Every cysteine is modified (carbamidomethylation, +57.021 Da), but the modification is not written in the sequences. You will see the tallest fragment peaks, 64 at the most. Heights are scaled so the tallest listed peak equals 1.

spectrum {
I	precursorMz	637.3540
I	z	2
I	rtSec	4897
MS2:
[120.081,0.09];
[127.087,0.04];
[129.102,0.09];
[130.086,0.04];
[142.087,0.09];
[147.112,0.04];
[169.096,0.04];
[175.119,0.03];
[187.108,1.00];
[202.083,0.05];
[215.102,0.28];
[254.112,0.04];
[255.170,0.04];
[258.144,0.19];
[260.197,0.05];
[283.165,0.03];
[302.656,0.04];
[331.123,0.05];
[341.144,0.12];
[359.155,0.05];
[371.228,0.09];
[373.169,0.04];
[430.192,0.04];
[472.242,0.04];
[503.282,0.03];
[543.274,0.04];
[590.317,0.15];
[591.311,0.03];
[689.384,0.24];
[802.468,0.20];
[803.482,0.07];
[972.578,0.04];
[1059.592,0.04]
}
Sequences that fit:
  DVSGLIVSNELK 99%
PTMs: none
Chemical formula: C55H96N14O20
Monoisotopic mass: 1272.6925 Da
Precursor error: +0.7 ppm
Backbone bonds with an ion: 9 of 11
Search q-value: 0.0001
Order taken from the database: D1-V2, N9-E10
Explained peaks:
  187.108 a2
  215.102 b2
  689.384 y6
  802.468 y7
  258.144 SGL internal
  590.317 y5
  341.144 b4-H2O
  129.102 y1-H2O
  371.228 y3-H2O
  331.123 SNE internal
  202.083 SN internal
  260.197 y2
  359.155 b4
  472.242 b5
  1059.592 y10
  147.112 y1
  972.578 y9
  430.192 VSNE internal
  130.086 y1-NH3
  503.282 y4

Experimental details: The sample material stems from Microbacterium sp. LEw-1055. Sample conditions: strain: Viu22. Digested with trypsin. Instrument | Q Exactive HF.